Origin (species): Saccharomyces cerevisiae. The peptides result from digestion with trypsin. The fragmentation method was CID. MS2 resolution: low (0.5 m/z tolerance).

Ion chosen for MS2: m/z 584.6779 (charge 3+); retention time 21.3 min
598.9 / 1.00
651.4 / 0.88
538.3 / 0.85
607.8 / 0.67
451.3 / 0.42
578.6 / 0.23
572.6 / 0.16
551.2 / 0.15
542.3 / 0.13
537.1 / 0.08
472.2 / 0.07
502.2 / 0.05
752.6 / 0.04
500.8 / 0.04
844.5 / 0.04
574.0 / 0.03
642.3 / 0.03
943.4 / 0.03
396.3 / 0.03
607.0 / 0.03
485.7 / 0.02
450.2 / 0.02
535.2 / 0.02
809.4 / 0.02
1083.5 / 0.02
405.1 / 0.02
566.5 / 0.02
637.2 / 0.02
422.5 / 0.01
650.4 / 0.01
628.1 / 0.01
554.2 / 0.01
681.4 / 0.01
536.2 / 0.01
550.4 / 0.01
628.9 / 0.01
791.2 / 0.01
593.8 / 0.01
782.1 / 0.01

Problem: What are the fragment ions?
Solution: 451.3 is y(1); 538.3 is y(2); 651.4 is y(3); 752.6 is y(4); 809.4 is y(5); 405.1 is y(5) 2+; 844.5 is b(5); 943.4 is b(6); 472.2 is b(6) 2+; 500.8 is b(7) 2+; 551.2 is b(8) 2+; 607.8 is b(9) 2+; 396.3 is y(5)-H2O 2+; 542.3 is b(8)-H2O 2+; 598.9 is b(9)-H2O 2+; 578.6 is precursor-H2O 3+

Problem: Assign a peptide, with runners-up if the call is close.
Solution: {"(+304.21)-YGGVYVGTLSK(+304.21)": "99%"}

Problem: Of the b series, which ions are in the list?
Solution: b5, b6, b7, b8 and b9.